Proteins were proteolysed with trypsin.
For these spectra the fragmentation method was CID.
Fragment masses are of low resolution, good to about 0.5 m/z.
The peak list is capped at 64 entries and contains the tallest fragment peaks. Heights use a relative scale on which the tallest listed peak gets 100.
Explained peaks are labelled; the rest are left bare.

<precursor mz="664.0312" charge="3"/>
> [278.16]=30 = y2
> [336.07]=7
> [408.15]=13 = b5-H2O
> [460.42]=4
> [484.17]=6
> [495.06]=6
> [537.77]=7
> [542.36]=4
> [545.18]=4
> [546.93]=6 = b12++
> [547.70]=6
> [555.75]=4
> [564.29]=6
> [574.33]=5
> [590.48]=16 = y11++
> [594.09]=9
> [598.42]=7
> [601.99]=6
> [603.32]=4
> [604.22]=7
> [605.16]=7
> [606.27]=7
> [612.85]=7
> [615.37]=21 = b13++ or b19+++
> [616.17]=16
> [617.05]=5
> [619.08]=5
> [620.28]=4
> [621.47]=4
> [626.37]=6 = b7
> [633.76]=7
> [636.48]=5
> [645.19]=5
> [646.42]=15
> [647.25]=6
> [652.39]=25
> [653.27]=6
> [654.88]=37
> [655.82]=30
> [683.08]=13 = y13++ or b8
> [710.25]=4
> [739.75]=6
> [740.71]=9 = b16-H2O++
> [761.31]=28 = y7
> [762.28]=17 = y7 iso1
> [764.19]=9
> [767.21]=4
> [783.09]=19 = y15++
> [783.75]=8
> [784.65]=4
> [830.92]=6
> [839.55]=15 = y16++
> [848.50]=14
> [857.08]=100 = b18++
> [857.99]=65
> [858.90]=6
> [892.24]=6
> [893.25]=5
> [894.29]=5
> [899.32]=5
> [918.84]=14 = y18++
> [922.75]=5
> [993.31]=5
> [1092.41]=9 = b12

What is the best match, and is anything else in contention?
1. GPGTLSIGKPAIHPATVDMK (99%)

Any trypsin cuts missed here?
There are none.

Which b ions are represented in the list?
b7, b12 and b18.